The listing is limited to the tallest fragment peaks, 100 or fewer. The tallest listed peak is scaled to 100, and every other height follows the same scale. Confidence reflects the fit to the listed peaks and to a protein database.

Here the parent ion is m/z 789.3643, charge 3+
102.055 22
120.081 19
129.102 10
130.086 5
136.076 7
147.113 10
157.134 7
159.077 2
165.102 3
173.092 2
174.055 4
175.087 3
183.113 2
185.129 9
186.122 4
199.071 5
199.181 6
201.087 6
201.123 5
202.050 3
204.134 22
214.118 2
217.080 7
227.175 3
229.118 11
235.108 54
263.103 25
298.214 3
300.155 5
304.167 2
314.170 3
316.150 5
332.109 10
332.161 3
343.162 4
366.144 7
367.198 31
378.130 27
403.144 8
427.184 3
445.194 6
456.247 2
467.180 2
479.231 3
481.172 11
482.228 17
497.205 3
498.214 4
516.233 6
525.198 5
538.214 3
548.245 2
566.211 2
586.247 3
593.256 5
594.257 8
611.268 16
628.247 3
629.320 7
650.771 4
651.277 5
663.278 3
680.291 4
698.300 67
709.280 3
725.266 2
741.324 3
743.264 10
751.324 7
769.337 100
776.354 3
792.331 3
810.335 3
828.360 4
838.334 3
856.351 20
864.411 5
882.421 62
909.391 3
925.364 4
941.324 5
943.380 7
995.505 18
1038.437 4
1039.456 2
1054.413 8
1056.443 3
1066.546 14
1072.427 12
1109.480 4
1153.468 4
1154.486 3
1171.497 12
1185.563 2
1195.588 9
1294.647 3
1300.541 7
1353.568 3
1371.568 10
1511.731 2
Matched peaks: 147.11 -> y1; 204.13 -> y2; 367.20 -> y3; 482.23 -> y4; 611.27 -> y5; 698.30 -> y6; 769.34 -> y7; 882.42 -> y8; 995.51 -> y9; 1066.55 -> y10; 1195.59 -> y11; 1294.65 -> y12; 263.10 -> b2; 378.13 -> b3; 525.20 -> b4; 743.26 -> b5; 856.35 -> b6; 943.38 -> b7; 1072.43 -> b8; 1171.50 -> b9; 1300.54 -> b10; 1371.57 -> b11; 129.10 -> y1-H2O; 130.09 -> y1-NH3; 186.12 -> y2-H2O; 593.26 -> y5-H2O; 680.29 -> y6-H2O; 751.32 -> y7-H2O; 864.41 -> y8-H2O; 838.33 -> b6-H2O; 1054.41 -> b8-H2O; 1353.57 -> b11-H2O; 235.11 -> a2; 497.21 -> a4; 828.36 -> a6; 157.13 -> internal AL-CO; 159.08 -> internal AS; 173.09 -> internal EA-CO; 183.11 -> internal LS-H2O; 185.13 -> internal AL; 199.07 -> internal SE-H2O; 199.18 -> internal LL-CO; 201.09 -> internal EA; 201.12 -> internal LS; 217.08 -> internal SE; 227.18 -> internal LL; 229.12 -> internal EV; 298.21 -> internal ALL; 300.16 -> internal VEA; 304.17 -> internal W[+31.9898]L-CO; 314.17 -> internal EAL; 316.15 -> internal SEV; 332.11 -> internal SED; 332.16 -> internal W[+31.9898]L; 366.14 -> internal FW[+31.9898]; 403.14 -> internal ASED; 445.19 -> internal SEVE; 479.23 -> internal FW[+31.9898]L; 481.17 -> internal DFW[+31.9898]; 594.26 -> internal DFW[+31.9898]L; 102.06 -> imm(E); 120.08 -> imm(F); 136.08 -> imm(Y)
Candidate peptides:
* DFDFW[+31.9898]LSEVEALLASEDYGK | fairly high, 90%
PTMs: dioxidation on W5
Molecular formula: C108H152N22O38
Theoretical neutral mass: 2365.0638 Da
Share of listed intensity explained: 87%
Neutral mass: 2365.071 Da
Residues whose order the peaks leave open: D1-F2

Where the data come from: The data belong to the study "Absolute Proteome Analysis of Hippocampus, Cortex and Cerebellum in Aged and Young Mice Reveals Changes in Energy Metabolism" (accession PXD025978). The sample under study is from Mus musculus. Sample details: strain: C57BL/10J; extract: SDS lysate, MED FASP LysC and trypsin digest. Cleaved with trypsin. Peptides were fragmented with HCD and the spectra were recorded on Q Exactive HF.